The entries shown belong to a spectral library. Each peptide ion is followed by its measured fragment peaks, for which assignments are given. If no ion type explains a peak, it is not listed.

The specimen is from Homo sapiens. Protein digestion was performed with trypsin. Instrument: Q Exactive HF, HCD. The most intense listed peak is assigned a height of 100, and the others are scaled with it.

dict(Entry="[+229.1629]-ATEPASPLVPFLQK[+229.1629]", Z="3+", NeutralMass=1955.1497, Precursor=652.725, mz_array=np.array([120.081, 230.170, 238.119, 256.129, 273.213, 301.207, 358.213, 376.276, 402.255, 487.308, 503.302, 504.334, 513.288, 531.298, 617.419, 628.351, 671.393, 699.387, 758.425, 764.487, 768.409, 786.419, 861.540, 865.463, 968.561, 996.557]), intensity_array=np.array([34, 100, 16, 4, 6, 13, 9, 85, 13, 16, 14, 50, 4, 95, 49, 11, 9, 35, 17, 24, 81, 60, 66, 4, 12, 18]), annotation=["imm F", "cleaved tag", "int. PAS-18", "int. PAS", "a1", "b1", "int. PFL", "y1", "b2", "y2-17", "a3", "y2", "b3-18", "b3", "y3", "b4", "a5", "b5", "a6", "y4", "b6-18", "b6", "y5", "b7-18", "a8", "b8"])
Probability correct: 99%

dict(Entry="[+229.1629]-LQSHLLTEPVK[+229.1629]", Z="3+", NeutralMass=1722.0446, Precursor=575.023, mz_array=np.array([110.072, 169.134, 197.103, 197.129, 225.098, 230.170, 231.098, 286.702, 315.259, 339.200, 343.254, 348.206, 376.276, 404.748, 443.319, 471.313, 475.344, 502.808, 530.350, 540.335, 558.345, 572.397, 667.409, 677.394, 683.429, 695.404, 701.438, 780.494, 802.488, 808.488, 915.573]), intensity_array=np.array([100, 9, 8, 6, 2, 57, 3, 5, 5, 17, 16, 60, 72, 14, 4, 35, 20, 7, 13, 21, 70, 73, 20, 7, 8, 44, 7, 2, 12, 6, 5]), annotation=["imm H", "int. PV-28", "int. SH-28", "int. PV", "int. SH", "cleaved tag", "int. TE", "y3^2+", "a1", "b4-18^2+", "b1", "b4^2+", "y1", "b5^2+", "a2", "b2", "y2", "b7-18^2+", "a3", "b3-18", "b3", "y3", "a4", "b4-18", "y4-18", "b4", "y4", "a5", "y5", "b5", "y6"])
Probability correct: 99%